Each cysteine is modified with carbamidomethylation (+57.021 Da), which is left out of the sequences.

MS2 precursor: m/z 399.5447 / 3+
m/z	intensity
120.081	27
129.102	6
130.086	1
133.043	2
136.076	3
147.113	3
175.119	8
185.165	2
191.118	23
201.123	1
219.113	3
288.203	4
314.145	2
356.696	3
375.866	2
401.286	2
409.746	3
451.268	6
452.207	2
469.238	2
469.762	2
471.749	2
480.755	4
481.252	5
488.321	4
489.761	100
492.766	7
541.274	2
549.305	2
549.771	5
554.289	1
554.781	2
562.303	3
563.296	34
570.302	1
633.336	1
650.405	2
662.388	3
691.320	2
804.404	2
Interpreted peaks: 175.12 (y1 +R), 288.20 (y2 +I), 401.29 (y3 +L), 488.32 (y4 +S), 662.39 (y6 +SS), 409.75 (y7++ +R), 489.76 (y8++ +C), 563.30 (y9++ +F), 375.87 (y9+++), 219.11 (b2 +AF), 480.76 (y8-H2O++), 481.25 (y8-NH3++), 554.29 (y9-H2O++), 554.78 (y9-NH3++), 191.12 (a2), 201.12 (int. SL), 120.08 (imm. F), 133.04 (imm. C(cam))
Potential peptides:
1. AFCRSSSLIR (99%)
PTMs: only the fixed ones
Precursor mass error: -0.8 ppm
Observed mass: 1195.612 Da
Order not shown by the fragments: none

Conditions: The sample: run type: standard. Precursors were fragmented using HCD. Origin: chemical peptide synthesis.